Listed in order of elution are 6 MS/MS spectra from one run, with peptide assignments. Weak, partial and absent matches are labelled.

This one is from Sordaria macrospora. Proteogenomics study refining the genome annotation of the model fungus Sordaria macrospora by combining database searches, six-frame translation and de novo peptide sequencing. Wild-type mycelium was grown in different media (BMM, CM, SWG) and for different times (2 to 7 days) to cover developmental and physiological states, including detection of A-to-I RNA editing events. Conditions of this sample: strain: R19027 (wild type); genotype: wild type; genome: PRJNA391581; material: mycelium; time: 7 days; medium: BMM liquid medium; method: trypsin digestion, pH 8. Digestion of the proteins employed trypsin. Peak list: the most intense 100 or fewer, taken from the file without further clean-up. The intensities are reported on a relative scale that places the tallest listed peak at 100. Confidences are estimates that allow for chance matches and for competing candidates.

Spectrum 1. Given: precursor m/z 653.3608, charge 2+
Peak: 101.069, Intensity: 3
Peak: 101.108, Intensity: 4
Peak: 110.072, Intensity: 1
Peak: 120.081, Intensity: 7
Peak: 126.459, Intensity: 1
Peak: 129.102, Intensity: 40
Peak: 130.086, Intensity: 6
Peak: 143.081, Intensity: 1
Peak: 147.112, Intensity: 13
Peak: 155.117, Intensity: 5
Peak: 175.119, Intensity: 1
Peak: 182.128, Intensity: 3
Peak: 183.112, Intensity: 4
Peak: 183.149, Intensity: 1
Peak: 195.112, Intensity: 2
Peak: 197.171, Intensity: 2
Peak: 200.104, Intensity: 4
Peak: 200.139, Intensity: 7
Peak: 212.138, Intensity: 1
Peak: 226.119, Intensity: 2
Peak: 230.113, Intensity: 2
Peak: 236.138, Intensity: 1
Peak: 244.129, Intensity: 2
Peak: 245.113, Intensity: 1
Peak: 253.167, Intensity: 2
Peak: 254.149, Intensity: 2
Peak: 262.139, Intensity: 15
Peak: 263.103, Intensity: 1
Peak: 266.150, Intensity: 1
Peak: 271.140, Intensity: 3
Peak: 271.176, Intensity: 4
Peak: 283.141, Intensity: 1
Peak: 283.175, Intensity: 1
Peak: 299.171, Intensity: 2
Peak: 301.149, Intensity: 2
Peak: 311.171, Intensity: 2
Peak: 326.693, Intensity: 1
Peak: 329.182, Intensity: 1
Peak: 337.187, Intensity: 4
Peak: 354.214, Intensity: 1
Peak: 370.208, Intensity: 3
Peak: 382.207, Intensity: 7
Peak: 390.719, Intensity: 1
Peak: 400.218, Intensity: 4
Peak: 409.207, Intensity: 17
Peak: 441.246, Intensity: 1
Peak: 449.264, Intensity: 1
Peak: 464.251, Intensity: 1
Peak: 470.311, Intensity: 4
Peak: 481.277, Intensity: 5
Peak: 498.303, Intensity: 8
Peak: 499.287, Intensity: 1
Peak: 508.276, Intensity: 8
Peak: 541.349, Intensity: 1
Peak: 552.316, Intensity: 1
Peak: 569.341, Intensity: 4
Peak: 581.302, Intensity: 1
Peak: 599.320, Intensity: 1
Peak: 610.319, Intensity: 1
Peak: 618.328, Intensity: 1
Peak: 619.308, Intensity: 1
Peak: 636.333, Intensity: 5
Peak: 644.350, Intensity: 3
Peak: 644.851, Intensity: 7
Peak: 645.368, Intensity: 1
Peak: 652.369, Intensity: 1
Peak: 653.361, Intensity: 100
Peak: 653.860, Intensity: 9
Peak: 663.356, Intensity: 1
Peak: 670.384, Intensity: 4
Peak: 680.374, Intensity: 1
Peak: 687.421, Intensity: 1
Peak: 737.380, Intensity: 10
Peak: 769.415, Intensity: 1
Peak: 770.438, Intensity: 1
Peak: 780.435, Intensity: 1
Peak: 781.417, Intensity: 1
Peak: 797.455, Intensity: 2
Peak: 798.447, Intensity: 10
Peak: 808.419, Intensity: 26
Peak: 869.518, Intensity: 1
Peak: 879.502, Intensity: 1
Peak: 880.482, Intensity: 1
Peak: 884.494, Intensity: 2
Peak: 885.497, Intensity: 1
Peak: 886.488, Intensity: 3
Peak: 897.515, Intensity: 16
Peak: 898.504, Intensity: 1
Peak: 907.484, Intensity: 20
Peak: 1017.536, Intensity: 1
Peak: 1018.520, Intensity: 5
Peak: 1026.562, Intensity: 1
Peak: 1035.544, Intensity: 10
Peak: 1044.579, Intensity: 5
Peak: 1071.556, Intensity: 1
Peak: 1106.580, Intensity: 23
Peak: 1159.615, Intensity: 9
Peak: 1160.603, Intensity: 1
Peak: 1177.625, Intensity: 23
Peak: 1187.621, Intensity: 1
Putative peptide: KAAQVATQVFDK
Est. probability: 99%
Formula: C58H96N16O18 | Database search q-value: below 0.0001
Marked peaks: 653.361 = precursor 2+, 129.102 = y1-H2O, 808.419 = y7, 1106.580 = y10, 1177.625 = y11, 907.484 = y8, 409.207 = y3, 897.515 = b9, 262.139 = y2, 147.112 = y1, 737.380 = y6, 798.447 = b8, 1035.544 = y9, 653.860 = precursor 2+ isotope, 1159.615 = b11, 498.303 = b5, 508.276 = y4, 120.081 = imm F, 644.851 = precursor-NH3 2+, 382.207 = b4-NH3, 200.139 = b2, 130.086 = y1-NH3, 481.277 = b5-NH3, 636.333 = y5, 1018.520 = y9-NH3, 1044.579 = b10, 271.176 = b3, 569.341 = b6, 101.108 = a1, 670.384 = b7, 183.112 = b2-NH3, 200.104 = internal AQ, 470.311 = a5, 400.218 = internal QVAT, 644.350 = precursor-H2O 2+, 370.208 = internal AAQV, 182.128 = b2-H2O, 271.140 = internal AAQ, 253.167 = b3-H2O, 299.171 = internal AQV, 244.129 = y2-H2O, 254.149 = b3-NH3, 230.113 = internal TQ, 301.149 = internal ATQ, 311.171 = internal TQV-H2O, 880.482 = b9-NH3, 143.081 = internal AA, 541.349 = a6, 879.502 = b9-H2O, 618.328 = y5-H2O, 390.719 = b8-H2O 2+, 869.518 = a9, 329.182 = internal TQV, 326.693 = b7-H2O 2+, 552.316 = b6-NH3, 449.264 = b9 2+, 263.103 = internal FD, 1017.536 = y9-H2O, 1160.603 = y11-NH3, 781.417 = b8-NH3, 1026.562 = b10-H2O, 283.141 = internal ATQ-H2O, 619.308 = y5-NH3, 780.435 = b8-H2O, 245.113 = y2-NH3

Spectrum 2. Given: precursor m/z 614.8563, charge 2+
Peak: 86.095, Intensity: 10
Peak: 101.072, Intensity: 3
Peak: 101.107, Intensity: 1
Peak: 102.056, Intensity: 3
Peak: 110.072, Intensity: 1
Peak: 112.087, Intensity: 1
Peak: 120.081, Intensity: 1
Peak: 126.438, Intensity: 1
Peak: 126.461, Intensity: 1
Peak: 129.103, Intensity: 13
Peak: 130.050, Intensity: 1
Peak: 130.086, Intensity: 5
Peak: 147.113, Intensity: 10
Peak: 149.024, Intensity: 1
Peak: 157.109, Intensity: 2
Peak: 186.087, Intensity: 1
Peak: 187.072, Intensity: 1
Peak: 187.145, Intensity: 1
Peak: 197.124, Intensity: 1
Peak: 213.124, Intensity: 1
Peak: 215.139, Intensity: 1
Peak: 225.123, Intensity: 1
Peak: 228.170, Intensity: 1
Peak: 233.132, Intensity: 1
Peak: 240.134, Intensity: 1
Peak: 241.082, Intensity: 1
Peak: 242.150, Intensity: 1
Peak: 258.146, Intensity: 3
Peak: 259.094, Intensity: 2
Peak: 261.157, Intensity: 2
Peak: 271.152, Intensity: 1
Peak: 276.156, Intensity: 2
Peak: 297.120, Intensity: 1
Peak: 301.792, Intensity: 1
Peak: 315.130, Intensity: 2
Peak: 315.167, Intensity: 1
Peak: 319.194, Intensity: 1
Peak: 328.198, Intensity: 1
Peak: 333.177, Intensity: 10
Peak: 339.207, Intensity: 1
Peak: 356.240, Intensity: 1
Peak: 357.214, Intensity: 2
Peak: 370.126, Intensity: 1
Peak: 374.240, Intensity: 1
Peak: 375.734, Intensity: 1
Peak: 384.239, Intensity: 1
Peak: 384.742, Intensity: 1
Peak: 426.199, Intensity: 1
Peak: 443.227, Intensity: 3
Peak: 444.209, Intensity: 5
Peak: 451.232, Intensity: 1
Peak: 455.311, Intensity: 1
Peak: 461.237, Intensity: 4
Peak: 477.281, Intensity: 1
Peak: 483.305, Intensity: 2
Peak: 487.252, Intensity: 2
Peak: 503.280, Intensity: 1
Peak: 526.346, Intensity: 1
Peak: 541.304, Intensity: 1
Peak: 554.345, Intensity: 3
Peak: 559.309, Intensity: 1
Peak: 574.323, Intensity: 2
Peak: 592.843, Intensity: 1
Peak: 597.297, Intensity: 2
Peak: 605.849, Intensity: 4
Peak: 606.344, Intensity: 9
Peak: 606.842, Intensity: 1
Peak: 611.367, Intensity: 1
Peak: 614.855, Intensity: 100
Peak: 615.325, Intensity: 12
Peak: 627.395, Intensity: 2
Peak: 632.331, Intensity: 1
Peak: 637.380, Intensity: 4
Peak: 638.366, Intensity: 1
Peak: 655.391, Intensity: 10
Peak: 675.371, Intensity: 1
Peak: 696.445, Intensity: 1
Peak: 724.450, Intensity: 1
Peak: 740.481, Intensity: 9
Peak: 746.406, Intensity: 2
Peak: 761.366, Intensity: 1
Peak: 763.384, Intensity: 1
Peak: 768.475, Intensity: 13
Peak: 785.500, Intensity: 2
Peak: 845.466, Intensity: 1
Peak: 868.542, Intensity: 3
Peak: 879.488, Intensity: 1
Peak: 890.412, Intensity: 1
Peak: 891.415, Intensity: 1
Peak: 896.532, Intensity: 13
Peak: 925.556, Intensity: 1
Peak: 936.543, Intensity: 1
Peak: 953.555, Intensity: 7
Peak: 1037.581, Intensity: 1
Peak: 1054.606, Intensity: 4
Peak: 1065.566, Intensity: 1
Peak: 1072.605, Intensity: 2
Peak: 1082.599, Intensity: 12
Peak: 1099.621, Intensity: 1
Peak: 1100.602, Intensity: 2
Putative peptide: RNIVATIQGEK
Est. probability: 99%
Formula: C52H93N17O17 | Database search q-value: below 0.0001
Marked peaks: 614.855 = precursor 2+, 129.103 = y1-H2O, 768.475 = b7, 896.532 = b8, 1082.599 = b10, 86.095 = imm L/I, 147.113 = y1, 655.391 = b6, 333.177 = y3, 606.344 = precursor-NH3 2+, 740.481 = a7, 953.555 = b9, 130.086 = y1-NH3, 444.209 = y4-NH3, 1054.606 = a10, 461.237 = y4, 605.849 = precursor-H2O 2+, 637.380 = b6-H2O, 554.345 = b5, 102.056 = imm E, 868.542 = a8, 101.072 = imm Q, 258.146 = y2-H2O, 443.227 = y4-H2O, 483.305 = b4, 746.406 = y7, 276.156 = y2, 574.323 = y5, 1072.605 = y10, 315.130 = internal QGE, 627.395 = a6, 675.371 = y6, 375.734 = b7-H2O 2+, 186.087 = internal QG, 925.556 = a9, 1065.566 = b10-NH3, 242.150 = internal IQ, 477.281 = b9 2+, 384.742 = b7 2+, 315.167 = y3-H2O, 319.194 = b6-H2O 2+, 638.366 = b6-NH3, 187.072 = internal GE, 526.346 = a5, 187.145 = internal TI-CO, 328.198 = b6 2+, 384.239 = b3, 356.240 = a3, 297.120 = internal QGE-H2O, 271.152 = b2, 606.842 = precursor-NH3 2+ isotope, 215.139 = internal TI, 455.311 = a4, 112.087 = imm R-NH3, 101.107 = imm K

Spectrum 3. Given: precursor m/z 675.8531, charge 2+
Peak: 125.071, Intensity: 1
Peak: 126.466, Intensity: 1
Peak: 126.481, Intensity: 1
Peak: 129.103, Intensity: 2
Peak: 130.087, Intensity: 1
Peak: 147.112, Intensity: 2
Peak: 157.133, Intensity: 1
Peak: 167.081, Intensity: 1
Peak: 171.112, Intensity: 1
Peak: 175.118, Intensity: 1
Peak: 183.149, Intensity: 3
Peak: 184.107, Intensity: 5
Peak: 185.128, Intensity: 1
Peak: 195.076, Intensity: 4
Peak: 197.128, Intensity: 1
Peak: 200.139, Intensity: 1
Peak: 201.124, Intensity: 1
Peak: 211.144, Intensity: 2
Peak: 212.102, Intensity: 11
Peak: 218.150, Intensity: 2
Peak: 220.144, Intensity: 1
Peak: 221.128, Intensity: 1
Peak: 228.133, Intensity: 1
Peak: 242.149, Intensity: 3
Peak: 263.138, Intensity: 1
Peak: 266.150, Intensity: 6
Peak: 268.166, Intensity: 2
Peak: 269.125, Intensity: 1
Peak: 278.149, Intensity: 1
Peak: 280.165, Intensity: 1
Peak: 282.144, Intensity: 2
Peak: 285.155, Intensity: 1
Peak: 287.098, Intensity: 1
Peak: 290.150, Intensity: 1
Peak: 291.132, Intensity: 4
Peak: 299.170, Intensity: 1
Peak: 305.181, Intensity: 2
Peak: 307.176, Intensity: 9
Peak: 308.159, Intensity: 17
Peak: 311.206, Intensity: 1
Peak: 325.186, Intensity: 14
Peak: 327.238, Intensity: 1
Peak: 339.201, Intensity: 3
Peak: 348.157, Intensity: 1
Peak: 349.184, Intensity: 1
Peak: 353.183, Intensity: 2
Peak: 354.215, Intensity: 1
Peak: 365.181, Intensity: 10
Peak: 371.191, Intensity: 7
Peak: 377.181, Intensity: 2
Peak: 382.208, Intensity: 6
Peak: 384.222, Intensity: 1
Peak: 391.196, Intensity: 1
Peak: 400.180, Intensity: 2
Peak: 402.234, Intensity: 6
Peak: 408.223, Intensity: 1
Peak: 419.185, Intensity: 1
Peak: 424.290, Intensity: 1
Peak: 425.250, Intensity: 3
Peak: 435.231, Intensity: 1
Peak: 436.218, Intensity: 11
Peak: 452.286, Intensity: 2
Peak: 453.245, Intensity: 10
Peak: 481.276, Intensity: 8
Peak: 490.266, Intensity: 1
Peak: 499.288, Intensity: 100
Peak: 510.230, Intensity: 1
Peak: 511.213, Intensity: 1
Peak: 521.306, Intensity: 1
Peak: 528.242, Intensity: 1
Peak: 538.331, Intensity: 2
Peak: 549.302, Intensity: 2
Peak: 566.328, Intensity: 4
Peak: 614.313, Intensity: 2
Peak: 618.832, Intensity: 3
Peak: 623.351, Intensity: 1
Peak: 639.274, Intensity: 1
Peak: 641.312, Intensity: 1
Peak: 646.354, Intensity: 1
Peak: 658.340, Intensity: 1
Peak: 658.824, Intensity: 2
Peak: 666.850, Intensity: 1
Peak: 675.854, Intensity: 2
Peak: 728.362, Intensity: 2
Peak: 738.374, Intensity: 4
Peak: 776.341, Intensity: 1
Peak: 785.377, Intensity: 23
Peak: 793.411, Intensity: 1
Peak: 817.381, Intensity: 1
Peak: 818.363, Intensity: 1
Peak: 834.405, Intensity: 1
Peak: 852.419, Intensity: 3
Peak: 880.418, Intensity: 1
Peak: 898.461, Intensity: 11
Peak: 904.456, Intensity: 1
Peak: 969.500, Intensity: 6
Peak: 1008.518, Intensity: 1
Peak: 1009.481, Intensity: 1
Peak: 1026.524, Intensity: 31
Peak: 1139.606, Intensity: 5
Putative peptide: NPLGAIGNDPPSAK
Est. probability: 99%
Formula: C58H95N17O20 | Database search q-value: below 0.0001
Marked peaks: 499.288 = y5, 1026.524 = y11, 785.377 = y8, 308.159 = b3-NH3, 325.186 = b3, 212.102 = b2, 436.218 = b5-NH3, 898.461 = y9, 453.245 = b5, 365.181 = b4-NH3, 307.176 = b3-H2O, 481.276 = y5-H2O, 969.500 = y10, 402.234 = y4, 382.208 = b4, 184.107 = a2, 1139.606 = y12, 195.076 = b2-NH3, 566.328 = b6, 183.149 = internal PL-CO, 339.201 = internal PLGA, 618.832 = y13 2+, 852.419 = b9, 242.149 = internal LGA, 425.250 = a5, 728.362 = y7, 538.331 = a6, 129.103 = y1-H2O, 400.180 = internal IGND, 549.302 = b6-NH3, 268.166 = internal PLG, 353.183 = internal PPSA, 452.286 = internal PLGAI, 147.112 = y1, 282.144 = internal PPS, 211.144 = internal PL, 305.181 = y3, 675.854 = precursor 2+, 218.150 = y2, 614.313 = y6, 171.112 = internal LG, 834.405 = b9-H2O, 299.170 = internal GAIG, 1008.518 = y11-H2O, 157.133 = internal AI-CO, 435.231 = b5-H2O, 287.098 = internal GND, 285.155 = internal IGN, 130.087 = y1-NH3, 623.351 = b7, 666.850 = precursor-H2O 2+, 185.128 = internal AI, 384.222 = y4-H2O, 200.139 = y2-H2O, 201.124 = y2-NH3, 354.215 = a4

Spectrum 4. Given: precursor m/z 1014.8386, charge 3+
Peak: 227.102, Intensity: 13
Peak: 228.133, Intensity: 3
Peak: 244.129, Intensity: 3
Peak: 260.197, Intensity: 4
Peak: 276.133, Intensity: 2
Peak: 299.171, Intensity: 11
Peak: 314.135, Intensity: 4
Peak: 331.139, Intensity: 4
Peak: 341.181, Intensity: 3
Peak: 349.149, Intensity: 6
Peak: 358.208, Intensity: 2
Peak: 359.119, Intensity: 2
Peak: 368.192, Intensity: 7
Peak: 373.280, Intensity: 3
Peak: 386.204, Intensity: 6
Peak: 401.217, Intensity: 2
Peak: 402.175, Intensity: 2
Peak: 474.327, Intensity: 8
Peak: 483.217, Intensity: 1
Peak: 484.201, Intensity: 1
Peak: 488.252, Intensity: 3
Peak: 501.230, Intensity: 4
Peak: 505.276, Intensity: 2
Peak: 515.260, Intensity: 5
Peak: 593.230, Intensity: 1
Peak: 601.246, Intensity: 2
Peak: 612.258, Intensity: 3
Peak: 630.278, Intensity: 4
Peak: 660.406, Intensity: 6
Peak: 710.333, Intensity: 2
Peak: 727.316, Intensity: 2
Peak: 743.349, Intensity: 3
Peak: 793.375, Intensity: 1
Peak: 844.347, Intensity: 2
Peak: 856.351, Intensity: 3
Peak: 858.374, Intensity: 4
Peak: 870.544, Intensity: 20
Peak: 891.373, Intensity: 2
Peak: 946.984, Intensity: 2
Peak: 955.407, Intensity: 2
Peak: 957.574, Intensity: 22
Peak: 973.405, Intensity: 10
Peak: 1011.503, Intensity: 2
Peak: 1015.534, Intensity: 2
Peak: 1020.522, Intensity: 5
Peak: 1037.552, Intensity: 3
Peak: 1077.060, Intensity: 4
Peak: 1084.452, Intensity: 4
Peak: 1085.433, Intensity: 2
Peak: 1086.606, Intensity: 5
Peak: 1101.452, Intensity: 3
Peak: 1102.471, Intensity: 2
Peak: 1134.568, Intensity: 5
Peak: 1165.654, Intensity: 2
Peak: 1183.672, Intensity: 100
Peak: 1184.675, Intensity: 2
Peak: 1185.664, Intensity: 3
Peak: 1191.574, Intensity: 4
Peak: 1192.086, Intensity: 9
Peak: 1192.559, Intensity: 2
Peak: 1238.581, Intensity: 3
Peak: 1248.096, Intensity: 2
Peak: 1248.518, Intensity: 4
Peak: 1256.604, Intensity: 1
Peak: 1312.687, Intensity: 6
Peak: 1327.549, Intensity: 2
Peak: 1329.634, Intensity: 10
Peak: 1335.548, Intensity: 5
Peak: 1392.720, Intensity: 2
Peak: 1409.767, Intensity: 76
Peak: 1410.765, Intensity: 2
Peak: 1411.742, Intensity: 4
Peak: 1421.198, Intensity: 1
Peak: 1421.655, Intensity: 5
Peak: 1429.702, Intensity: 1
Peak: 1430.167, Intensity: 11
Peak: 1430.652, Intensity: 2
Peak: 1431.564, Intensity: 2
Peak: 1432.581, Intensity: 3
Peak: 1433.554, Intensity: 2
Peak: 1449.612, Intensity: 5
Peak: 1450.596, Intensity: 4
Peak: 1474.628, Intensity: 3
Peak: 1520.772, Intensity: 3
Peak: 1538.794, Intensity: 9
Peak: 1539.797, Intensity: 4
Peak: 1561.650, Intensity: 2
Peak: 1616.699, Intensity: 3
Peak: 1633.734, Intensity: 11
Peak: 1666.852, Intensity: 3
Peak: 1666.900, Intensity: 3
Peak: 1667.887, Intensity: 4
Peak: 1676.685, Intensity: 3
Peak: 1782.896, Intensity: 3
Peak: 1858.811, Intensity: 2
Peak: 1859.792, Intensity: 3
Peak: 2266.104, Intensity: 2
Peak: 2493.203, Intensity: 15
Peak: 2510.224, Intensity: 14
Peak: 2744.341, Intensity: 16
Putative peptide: AINSFQDDIEQDKEPEPESPLWTLLK
Est. probability: 99%
Formula: C136H208N32O47 | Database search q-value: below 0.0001
Marked peaks: 1183.672 = y10, 1409.767 = y12, 957.574 = y8, 870.544 = y7, 2744.341 = y23, 2493.203 = y21-NH3, 2510.224 = y21, 227.102 = internal EP, 1633.734 = b14, 299.171 = b3, 1538.794 = y13, 1192.086 = y20 2+ isotope, 474.327 = y4, 368.192 = b4-H2O, 660.406 = y5, 386.204 = b4, 349.149 = internal NSF, 515.260 = b5-H2O, 1086.606 = y9, 260.197 = y2, 501.230 = internal EQDK, 314.135 = internal PES, 331.139 = internal NSF-H2O, 1539.797 = y13 isotope, 1191.574 = y20 2+, 373.280 = y3, 1666.900 = y14, 228.133 = internal IN, 1616.699 = b14-NH3, 244.129 = internal DK, 891.373 = b8, 1165.654 = y10-H2O, 401.217 = internal LWT, 359.119 = internal QDD, 946.984 = y16-NH3 2+, 1410.765 = y12 isotope, 276.133 = internal FQ, 1011.503 = y17-NH3 2+, 358.208 = a4, 1184.675 = y10 isotope, 1429.702 = y24 2+

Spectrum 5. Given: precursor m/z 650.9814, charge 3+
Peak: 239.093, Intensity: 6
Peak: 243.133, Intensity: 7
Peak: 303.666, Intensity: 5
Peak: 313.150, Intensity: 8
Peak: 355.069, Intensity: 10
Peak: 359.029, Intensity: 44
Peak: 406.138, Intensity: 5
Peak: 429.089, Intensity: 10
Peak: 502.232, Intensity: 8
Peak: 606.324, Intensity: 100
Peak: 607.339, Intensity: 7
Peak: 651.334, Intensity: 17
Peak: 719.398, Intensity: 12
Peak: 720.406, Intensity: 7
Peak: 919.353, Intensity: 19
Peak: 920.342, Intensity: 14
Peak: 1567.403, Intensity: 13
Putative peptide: QFM(ox)YFDALEALPTNFK
Est. probability: 60%
Not ruled out: something unlisted (40%)
Marked peaks: 606.324 = y5, 919.353 = b7, 719.398 = y6, 313.150 = internal PTN, 243.133 = internal LE, 720.406 = y6 isotope, 406.138 = b3-NH3, 303.666 = y5 2+

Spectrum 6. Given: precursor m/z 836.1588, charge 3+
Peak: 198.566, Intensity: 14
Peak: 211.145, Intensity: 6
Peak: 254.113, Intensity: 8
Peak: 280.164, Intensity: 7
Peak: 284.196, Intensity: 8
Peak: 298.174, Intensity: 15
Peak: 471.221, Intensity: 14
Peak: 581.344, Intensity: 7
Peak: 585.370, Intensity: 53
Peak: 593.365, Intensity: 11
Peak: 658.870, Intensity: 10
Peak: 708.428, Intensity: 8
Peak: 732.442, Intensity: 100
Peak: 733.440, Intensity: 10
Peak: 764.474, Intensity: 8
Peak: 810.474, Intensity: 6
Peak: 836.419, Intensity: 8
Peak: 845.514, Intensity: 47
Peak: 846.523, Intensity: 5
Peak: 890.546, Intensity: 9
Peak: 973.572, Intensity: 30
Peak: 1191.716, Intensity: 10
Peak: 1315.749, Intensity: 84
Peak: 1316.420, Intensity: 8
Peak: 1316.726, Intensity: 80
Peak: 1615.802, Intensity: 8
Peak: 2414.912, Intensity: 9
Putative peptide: GILPLSPSLLTVPSSAQIFPLSLR
Est. probability: 90%
Formula: C117H196N28O32 | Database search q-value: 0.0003
Marked peaks: 732.442 = y6, 1315.749 = y12, 585.370 = y5, 845.514 = y7, 973.572 = y8, 298.174 = internal PLS, 471.221 = internal PSSAQ, 1191.716 = b12, 733.440 = y6 isotope, 284.196 = b3, 280.164 = internal PLS-H2O, 211.145 = internal LP, 846.523 = y7 isotope